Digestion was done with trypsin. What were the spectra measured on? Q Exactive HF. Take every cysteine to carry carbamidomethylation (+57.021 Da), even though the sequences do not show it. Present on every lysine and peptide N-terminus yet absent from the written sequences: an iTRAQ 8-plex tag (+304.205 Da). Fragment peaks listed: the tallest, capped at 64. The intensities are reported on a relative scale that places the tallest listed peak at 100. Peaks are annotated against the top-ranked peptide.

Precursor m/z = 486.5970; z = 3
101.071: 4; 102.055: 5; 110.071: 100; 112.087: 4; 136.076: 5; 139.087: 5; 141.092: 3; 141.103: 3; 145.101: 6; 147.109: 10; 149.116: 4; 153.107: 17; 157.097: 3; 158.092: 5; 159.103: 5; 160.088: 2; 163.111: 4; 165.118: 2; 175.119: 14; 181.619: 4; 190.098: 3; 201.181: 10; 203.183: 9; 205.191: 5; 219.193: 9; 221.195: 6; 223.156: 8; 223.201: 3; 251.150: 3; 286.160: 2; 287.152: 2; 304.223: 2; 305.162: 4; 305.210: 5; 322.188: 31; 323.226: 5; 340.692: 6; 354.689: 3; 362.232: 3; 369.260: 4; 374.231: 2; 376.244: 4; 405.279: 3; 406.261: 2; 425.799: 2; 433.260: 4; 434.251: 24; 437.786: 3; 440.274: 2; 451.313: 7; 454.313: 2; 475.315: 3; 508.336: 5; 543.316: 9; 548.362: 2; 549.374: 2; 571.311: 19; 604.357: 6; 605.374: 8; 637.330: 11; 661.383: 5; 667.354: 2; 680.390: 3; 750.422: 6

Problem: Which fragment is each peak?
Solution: 175.119 (y1 +R), 322.188 (y2 +F), 637.330 (y5 +LSD), 750.422 (y6 +I), 434.251 (b1 +E), 571.311 (b2 +H), 286.160 (b2^2+), 354.689 (b3^2+ +H), 158.092 (y1-NH3), 305.162 (y2-NH3), 406.261 (a1), 543.316 (a2), 223.156 (internal HI-CO), 251.150 (internal HI), 102.055 (immonium E), 110.071 (immonium H), 112.087 (immonium R-NH3), 305.210 (tag ion)

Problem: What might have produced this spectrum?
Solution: EHHILSDFR (fairly high, 95%)

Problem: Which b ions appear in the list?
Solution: b1, b2 and b3.

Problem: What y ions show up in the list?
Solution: y1, y2, y5 and y6.

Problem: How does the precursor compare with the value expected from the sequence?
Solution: Compared with the calculated m/z (486.5983), the error amounts to -2.6 ppm.

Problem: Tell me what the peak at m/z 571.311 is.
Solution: m/z 571.311 corresponds to b2, i.e. the first 2 residues (EH), charge 1+.